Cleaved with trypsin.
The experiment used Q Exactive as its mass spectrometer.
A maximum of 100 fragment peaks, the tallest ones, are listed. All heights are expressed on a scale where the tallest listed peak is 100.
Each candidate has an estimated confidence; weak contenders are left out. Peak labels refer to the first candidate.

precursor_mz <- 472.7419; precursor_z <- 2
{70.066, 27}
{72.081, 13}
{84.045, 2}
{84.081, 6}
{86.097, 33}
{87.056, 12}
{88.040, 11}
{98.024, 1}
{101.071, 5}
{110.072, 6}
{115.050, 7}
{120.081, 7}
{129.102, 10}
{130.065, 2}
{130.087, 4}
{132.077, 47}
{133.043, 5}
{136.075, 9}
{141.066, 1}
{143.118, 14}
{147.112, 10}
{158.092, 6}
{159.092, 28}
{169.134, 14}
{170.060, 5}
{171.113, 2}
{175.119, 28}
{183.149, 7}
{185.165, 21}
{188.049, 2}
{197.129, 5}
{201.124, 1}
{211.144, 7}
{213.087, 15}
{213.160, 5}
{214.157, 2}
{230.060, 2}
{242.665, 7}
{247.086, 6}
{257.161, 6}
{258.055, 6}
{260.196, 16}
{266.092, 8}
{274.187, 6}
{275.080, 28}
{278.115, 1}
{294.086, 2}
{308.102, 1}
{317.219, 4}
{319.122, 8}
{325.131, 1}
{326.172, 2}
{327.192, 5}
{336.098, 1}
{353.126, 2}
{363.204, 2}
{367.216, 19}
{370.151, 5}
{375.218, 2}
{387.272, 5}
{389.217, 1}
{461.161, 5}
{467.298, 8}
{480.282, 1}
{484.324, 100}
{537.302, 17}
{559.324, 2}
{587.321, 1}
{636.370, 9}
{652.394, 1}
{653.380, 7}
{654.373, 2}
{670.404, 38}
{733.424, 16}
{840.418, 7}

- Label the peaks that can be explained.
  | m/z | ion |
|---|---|
| 484.324 | y4 |
| 670.404 | y5 |
| 86.097 | imm L/I |
| 275.080 | b2 |
| 159.092 | imm W |
| 175.119 | y1 |
| 70.066 | imm P |
| 72.081 | imm V |
| 87.056 | a1 |
| 467.298 | y4-NH3 |
| 653.380 | y5-NH3 |
| 183.149 | internal-PI-CO |
| 211.144 | internal-PI |
| 242.665 | y4++ |
| 274.187 | y2 |
| 158.092 | y1-NH3 |
| 257.161 | y2-NH3 |
| 258.055 | b2-NH3 |
| 247.086 | a2 |
| 133.043 | imm C(cam) |
| 327.192 | y5-NH3++ |
| 387.272 | y3 |
| 461.161 | b3 |

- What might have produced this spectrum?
  NC(cam)WPIVR
Confidence in the match: almost certain
Apparently also in the isolation window: LVPVGYGIK, 2+, precursor 473.29. Ions: y1 147.112, b2 213.160, y2 260.196, y3 317.219, y4 480.282, y5 537.302, y6 636.370, y7 733.424